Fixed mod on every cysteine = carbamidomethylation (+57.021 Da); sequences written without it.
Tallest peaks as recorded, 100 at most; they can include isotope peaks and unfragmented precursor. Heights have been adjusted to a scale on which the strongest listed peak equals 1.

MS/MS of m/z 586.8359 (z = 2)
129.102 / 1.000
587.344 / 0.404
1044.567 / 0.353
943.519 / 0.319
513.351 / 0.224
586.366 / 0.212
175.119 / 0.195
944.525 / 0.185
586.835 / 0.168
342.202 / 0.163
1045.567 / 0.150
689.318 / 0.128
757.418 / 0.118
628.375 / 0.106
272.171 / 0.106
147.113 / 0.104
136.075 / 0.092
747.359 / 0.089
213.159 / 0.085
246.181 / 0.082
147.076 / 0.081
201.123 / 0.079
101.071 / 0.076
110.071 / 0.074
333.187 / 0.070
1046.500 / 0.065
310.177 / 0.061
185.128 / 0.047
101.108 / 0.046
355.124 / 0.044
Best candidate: KTSVEDIKPR [high]
Molecular formula: C50H89N15O17
Monoisotopic mass: 1171.6561 Da
Intensity explained: 40%
Backbone bonds with an ion: 7 of 9
Observed mass: 1171.657 Da
Specificity: one end was not made by the enzyme
What each peak is: 175.119 y1; 272.171 y2; 513.351 y4; 628.375 y5; 757.418 y6; 943.519 y8; 1044.567 y9; 101.108 a1; 586.835 prec²⁺; 944.525 y8 M+1; 1045.567 y9 M+1

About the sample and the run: Organism of origin: Synechococcus elongatus PCC 7942 = FACHB-805. The digesting enzyme was trypsin. The mass spectrometer was Q Exactive.